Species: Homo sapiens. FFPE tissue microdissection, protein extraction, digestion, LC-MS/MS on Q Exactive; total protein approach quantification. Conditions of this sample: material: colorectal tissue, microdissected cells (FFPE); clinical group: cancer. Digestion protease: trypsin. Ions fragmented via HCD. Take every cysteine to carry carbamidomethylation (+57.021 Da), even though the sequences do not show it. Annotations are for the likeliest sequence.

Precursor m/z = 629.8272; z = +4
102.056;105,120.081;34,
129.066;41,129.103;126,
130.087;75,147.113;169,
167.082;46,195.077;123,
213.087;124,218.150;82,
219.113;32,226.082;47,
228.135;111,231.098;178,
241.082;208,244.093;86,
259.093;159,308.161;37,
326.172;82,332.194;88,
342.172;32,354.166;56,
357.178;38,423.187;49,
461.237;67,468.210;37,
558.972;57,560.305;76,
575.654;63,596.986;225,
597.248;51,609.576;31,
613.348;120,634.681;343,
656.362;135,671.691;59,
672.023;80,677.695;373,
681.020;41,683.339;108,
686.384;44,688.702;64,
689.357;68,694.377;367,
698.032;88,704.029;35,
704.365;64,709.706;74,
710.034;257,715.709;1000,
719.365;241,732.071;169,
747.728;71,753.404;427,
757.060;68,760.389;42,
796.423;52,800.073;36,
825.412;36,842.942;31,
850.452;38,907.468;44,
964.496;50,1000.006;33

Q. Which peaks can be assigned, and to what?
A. 147.11 is y1 +K | 218.15 is y2 +A | 332.19 is y3 +N | 461.24 is y4 +E | 560.31 is y5 +V | 760.39 is y7 +AE | 686.38 is y12²⁺ | 558.97 is y14³⁺ +RM[Oxidation] | 596.99 is y15³⁺ +N | 634.68 is y16³⁺ +L | 677.70 is y17³⁺ +E | 715.71 is y18³⁺ +N | 753.40 is y19³⁺ +I | 796.42 is y20³⁺ +E | 259.09 is b2 +EE | 129.10 is y1-H2O | 130.09 is y1-NH3 | 241.08 is b2-H2O | 354.17 is b3-H2O | 468.21 is b4-H2O | 597.25 is b5-H2O | 102.06 is a1 | 231.10 is a2 | 226.08 is internal-NE-H2O | 228.14 is internal-IN | 244.09 is internal-NE | 357.18 is internal-EIN

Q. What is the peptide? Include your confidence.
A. EEINELNRM[Oxidation]IQRLTAEVENAK
Reliability: 99%

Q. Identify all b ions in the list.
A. b2.